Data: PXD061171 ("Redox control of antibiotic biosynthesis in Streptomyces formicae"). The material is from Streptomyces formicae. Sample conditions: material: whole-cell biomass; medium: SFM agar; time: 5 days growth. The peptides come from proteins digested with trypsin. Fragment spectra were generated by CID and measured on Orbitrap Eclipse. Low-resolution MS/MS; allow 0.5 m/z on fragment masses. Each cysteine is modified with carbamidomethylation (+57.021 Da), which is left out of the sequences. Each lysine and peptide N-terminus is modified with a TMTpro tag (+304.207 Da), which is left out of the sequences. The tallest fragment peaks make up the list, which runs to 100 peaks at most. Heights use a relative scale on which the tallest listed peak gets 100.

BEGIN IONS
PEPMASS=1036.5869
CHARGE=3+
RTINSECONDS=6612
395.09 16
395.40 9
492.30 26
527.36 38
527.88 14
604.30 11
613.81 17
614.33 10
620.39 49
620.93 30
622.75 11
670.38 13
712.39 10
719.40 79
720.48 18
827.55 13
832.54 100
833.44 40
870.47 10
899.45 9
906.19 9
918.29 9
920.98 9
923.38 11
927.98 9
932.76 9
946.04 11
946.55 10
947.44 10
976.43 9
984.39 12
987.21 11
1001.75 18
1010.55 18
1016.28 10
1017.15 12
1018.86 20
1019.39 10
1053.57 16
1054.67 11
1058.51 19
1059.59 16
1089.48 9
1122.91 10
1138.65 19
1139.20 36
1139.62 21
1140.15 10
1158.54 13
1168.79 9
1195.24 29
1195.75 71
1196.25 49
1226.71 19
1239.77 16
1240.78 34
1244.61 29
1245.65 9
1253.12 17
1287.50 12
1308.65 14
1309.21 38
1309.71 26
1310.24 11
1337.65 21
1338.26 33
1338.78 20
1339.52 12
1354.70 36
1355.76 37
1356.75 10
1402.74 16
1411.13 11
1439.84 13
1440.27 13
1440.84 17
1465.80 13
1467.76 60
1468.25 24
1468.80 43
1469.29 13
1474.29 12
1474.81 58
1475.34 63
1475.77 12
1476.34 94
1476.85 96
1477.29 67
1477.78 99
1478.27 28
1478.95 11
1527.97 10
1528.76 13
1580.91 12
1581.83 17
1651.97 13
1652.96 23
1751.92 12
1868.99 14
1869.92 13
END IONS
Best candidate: EGLDLPEVSLVAILDADKEGFLR, 99%
Modified residues: only the fixed ones
Explained intensity: 34%
Bonds covered: 13 of 22
Protein: UvrABC system protein B (uvrB, A0ABY3WVB4)
Measured neutral mass: 3106.739 Da
Matched peaks:
492.30 → y4
527.36 → y6^2+
604.30 → b3
620.39 → y8^2+
719.40 → b4
720.48 → b4 M+1
832.54 → b5
833.44 → b5 M+1
932.76 → y14^2+
1053.57 → y6
1054.67 → y6 M+1
1058.51 → b7
1138.65 → y18^2+
1139.62 → b8-18
1195.24 → y19^2+
1226.71 → b9-18
1239.77 → y8
1244.61 → b9
1245.65 → b9 M+1
1253.12 → y20^2+
1308.65 → b19^2+
1309.71 → y21^2+
1354.70 → y9
1355.76 → y9 M+1
1467.76 → y10
1527.97 → b12
1580.91 → y11
1651.97 → y12
1868.99 → b15
1869.92 → b15 M+1